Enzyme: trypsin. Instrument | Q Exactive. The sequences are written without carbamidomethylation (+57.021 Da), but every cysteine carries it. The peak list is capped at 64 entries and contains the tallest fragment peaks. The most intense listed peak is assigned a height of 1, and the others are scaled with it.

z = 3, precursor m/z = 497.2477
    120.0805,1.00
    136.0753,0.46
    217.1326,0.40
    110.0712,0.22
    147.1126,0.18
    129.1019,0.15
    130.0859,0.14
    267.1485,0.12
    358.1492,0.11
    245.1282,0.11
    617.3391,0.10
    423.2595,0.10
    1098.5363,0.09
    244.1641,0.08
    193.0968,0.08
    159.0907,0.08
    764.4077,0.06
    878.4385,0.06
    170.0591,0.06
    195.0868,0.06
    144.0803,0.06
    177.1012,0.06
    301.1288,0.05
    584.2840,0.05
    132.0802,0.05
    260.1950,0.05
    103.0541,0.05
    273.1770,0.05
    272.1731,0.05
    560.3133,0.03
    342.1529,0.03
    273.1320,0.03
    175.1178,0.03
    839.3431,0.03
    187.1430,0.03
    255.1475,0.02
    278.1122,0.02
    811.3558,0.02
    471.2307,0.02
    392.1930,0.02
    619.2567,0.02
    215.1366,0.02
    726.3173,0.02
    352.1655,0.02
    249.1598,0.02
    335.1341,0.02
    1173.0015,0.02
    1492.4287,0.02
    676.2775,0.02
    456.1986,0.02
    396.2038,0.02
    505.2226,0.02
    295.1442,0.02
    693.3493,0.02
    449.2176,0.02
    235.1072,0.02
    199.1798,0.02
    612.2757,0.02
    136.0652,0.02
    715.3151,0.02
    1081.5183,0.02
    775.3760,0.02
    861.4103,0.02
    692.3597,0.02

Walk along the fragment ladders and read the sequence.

The precursor sits at m/z 497.2477 with charge 3+, so the neutral mass is 1488.721 Da.

y-ion ladder, read starting at the C-terminus, from H2O plus a proton (19.018):
y1 147.1126: +128.0948 = K
y2 260.1950: +113.0824 = L/I
y3 423.2595: +163.0645 = Y
y4 560.3133: +137.0538 = H
y5 617.3391: +57.0258 = G
y6 764.4077: +147.0686 = F
y7 878.4385: +114.0308 = N
y9 1098.5363: +220.0978 = a mass that would fit G + Y
Remainder from the last y ion to MH+: 391.19 = an unread stretch

For the b series, read from the N-terminus and start from a proton (1.007):
b2 245.1282: +244.1209 = a mass that would fit F + P, or L/I + M
b3 392.1930: +147.0648 = F
b4 449.2176: +57.0246 = G
b5 612.2757: +163.0581 = Y
b6 726.3173: +114.0416 = N

These singly charged ions give only part of the sequence: [gap 244.1209]FGYNFGHYLK. L stands for leucine or isoleucine, which have the same mass.

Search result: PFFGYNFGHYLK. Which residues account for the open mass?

PF weighs 244.121, for the gap of 244.1209.
Its calculated mass is 1488.719 Da, and the precursor gives 1488.721.

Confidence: 0.99
Annotation:
147.1126,y1
260.1950,y2
423.2595,y3
560.3133,y4
617.3391,y5
764.4077,y6
878.4385,y7
1098.5363,y9
245.1282,b2
392.1930,b3
449.2176,b4
612.2757,b5
726.3173,b6
129.1019,y1-18
130.0859,y1-17
1081.5183,y9-17
217.1326,a2
584.2840,a5
195.0868,int(GH)
267.1485,int(FF-28)
273.1320,int(HY-28)
278.1122,int(YN)
295.1442,int(FF)
301.1288,int(HY)
335.1341,int(GYN)
342.1529,int(FGH)
352.1655,int(FFG)
358.1492,int(GHY)
456.1986,int(NFGH)
471.2307,int(GHYL)
110.0712,Imm-H
120.0805,Imm-F
136.0753,Imm-Y